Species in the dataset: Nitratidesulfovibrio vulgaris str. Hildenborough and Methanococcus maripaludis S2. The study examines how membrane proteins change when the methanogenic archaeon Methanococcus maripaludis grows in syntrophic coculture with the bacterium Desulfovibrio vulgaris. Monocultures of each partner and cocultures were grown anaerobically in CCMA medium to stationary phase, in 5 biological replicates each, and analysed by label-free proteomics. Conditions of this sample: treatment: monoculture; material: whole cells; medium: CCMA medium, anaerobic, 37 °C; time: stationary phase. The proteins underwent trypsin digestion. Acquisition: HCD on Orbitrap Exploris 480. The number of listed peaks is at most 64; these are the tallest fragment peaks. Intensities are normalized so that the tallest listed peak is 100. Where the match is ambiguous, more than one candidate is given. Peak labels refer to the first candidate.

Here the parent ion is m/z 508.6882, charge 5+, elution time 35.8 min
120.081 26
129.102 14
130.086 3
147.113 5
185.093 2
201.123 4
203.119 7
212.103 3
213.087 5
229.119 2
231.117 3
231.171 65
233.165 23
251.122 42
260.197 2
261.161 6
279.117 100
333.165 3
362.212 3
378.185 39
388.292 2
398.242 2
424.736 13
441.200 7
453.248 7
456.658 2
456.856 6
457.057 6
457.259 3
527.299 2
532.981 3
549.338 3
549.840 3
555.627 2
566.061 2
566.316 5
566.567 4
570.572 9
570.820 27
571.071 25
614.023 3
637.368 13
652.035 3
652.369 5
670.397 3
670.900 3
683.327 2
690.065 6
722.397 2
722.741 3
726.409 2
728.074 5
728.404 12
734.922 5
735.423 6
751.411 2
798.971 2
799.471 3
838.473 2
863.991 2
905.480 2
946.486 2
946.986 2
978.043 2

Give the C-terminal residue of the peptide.
That is lysine (K).

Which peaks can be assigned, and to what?
147.113	y1
260.197	y2
388.292	y3
549.338	y9²⁺
670.397	y11²⁺
734.922	y12²⁺
798.971	y13²⁺
532.981	y13³⁺
652.035	y16³⁺
728.074	y18³⁺
456.658	y19⁵⁺
261.161	b2
129.102	y1-H2O
130.086	y1-NH3
726.409	y12-NH3²⁺
233.165	a2
120.081	immonium F
456.856	y19⁵⁺ M+1
457.057	y19⁵⁺ M+2
457.259	y19⁵⁺ M+3
549.840	y9²⁺ M+1
652.369	y16³⁺ M+1
670.900	y11²⁺ M+1
728.404	y18³⁺ M+1
735.423	y12²⁺ M+1
799.471	y13²⁺ M+1

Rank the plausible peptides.
FLPDIDLEKEEIPREVLDKIK
Reliability: very strong